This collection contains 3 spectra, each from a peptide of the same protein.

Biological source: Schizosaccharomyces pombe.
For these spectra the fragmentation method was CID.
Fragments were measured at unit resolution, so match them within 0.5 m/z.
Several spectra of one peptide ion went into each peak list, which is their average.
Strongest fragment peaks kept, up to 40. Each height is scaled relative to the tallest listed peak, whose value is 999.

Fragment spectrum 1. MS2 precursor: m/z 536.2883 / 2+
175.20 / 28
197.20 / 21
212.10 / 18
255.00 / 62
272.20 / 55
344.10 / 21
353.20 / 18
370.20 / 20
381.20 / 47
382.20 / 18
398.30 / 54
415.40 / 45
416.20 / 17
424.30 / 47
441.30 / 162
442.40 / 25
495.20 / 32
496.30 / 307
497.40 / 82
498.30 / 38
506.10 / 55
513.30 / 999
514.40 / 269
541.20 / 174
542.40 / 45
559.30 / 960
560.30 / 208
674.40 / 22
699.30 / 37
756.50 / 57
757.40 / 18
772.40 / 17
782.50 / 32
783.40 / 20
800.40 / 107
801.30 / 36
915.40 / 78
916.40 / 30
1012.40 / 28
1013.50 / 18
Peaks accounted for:
175.20	y1
272.20	y2
559.30	y4
674.40	y5
915.40	y8
398.30	b4
513.30	b5
699.30	b6
800.40	b7
541.20	y4-H2O
197.20	b2-NH3
381.20	b4-NH3
495.20	b5-H2O
496.30	b5-NH3
782.50	b7-H2O
370.20	a4
497.40	b5-NH3 13C
514.40	b5 13C
560.30	y4 13C
801.30	b7 13C
916.40	y8 13C
Rank 1: RGAIDWTPR
Probability correct: 99%

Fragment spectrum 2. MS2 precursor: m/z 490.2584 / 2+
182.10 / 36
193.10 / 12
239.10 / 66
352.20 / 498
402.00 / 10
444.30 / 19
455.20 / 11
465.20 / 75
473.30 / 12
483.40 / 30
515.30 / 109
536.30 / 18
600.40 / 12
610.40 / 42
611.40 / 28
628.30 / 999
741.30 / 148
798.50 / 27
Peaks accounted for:
182.10	y1
239.10	y2
352.20	y3
465.20	y4
444.30	b4
515.30	b5
628.30	b6
741.30	b7
798.50	b8
610.40	b6-H2O
Rank 1: NDTLAIIGY
Probability correct: 99%

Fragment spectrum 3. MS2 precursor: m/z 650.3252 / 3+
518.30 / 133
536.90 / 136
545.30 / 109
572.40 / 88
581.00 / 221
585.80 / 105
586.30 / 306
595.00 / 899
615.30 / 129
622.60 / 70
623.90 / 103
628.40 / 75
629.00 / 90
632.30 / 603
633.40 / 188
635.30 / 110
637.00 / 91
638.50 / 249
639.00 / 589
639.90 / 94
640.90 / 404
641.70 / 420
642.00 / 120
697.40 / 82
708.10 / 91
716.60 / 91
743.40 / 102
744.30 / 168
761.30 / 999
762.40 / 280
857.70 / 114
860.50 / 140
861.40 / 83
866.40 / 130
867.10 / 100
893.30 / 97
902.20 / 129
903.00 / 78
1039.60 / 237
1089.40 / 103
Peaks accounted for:
518.30	y5
632.30	y6
761.30	y7
1089.40	y10
697.40	b6
595.00	b10^2
716.60	b12^2
866.40	b15^2
615.30	y6-NH3
744.30	y7-NH3
585.80	b10-H2O^2
545.30	y10^2 or b9^2
860.50	b7 or y8
902.20	b16^2 or y16-H2O^2
633.40	y6 13C
762.40	y7 13C
Rank 1: KVLNELYDNVENGNEAK
Probability correct: 99%

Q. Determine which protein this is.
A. Probable ketol-acid reductoisomerase, mitochondrial (ilv5, P78827).

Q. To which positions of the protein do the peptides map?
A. NDTLAIIGY (84-92), RGAIDWTPR (329-337), KVLNELYDNVENGNEAK (344-360).

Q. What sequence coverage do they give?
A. Out of 404 residues, 35; that is 9%.